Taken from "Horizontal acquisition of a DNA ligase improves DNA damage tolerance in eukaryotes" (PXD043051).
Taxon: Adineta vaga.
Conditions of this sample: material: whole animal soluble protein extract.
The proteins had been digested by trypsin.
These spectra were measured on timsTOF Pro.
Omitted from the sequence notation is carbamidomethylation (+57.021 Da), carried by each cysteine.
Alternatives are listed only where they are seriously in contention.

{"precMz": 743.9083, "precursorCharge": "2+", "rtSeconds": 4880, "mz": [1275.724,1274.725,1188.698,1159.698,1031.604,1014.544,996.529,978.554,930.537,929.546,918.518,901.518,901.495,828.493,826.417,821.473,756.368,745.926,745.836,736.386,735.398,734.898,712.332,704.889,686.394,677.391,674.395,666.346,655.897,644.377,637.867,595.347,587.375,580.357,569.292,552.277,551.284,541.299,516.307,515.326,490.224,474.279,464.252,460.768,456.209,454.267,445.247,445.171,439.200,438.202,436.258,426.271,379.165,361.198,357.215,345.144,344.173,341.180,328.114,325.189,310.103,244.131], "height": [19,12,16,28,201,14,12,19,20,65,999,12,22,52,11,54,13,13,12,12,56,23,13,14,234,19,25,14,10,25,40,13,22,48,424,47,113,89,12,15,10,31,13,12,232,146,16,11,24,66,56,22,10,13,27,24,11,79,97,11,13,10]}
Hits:
  DPDKLPFSIIWR, probability 99%
Mods: none
Formula: C71H107N17O18
Calculated monoisotopic mass: 1485.7980 Da
Precursor error: +2.7 ppm
Matched intensity: 84%
Bonds covered: 9 of 11
Neutral mass: 1485.802 Da
Residues the ladder does not order: S8-I9, W11-R12
Fragment matches:
244.131 → internal DK
310.103 → b3-H2O+
328.114 → b3+
341.180 → internal PDK
344.173 → y2-NH3+
357.215 → internal DKL
361.198 → y2+
438.202 → b4-H2O+
445.247 → internal LPFS
454.267 → internal PDKL
456.209 → b4+
474.279 → y3+
516.307 → y8++
541.299 → a5+
551.284 → b5-H2O+
569.292 → b5+
580.357 → y9++
637.867 → y10++
666.346 → b6+
674.395 → y5+
677.391 → y11-H2O++
686.394 → y11++
734.898 → prec-H2O++
735.398 → prec-NH3++
821.473 → y6+
901.495 → y7-NH3+
918.518 → y7+
1031.604 → y8+
1159.698 → y9+
1274.725 → y10+
1275.724 → y10+ isotope